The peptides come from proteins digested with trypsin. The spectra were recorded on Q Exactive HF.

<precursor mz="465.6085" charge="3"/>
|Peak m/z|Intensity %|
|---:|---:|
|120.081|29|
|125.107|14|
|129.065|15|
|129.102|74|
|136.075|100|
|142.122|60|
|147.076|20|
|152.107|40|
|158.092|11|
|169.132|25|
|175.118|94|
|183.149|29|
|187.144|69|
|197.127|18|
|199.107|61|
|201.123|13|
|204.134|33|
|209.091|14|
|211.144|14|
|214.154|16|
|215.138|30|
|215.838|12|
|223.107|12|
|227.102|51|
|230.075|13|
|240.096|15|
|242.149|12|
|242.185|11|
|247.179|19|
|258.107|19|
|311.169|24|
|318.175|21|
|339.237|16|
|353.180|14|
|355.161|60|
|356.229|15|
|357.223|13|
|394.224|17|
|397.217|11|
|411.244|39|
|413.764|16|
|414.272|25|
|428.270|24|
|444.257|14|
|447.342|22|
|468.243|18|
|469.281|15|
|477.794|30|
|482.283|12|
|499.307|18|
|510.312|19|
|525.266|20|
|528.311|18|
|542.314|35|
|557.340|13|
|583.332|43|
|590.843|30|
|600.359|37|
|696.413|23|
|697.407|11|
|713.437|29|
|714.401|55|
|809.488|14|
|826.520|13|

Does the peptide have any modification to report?
None.

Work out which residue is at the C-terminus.
The residue is arginine (R).

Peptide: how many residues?
Number of residues: 12.

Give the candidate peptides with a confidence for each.
#1 LTPEQLITAPRR (confidence 99%)

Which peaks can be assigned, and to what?
y1-NH3 158.092; y1 175.118; a2 187.144; b2-H2O 197.127; b2 215.138; internal PEQ 355.161; y6 2+ 357.223; y3-NH3 411.244; y7 2+ 413.764; y3 428.270; internal PEQL 468.243; y8-NH3 2+ 469.281; y8 2+ 477.794; y4-NH3 482.283; y4 499.307; y9 2+ 542.314; y5-NH3 583.332; y10 2+ 590.843; y5 600.359; y6-NH3 696.413; y6 713.437; y7-NH3 809.488; y7 826.520

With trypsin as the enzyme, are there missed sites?
Missed sites: 1, after R11.

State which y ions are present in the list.
y1, y3, y4, y5, y6, y7, y8, y9 and y10.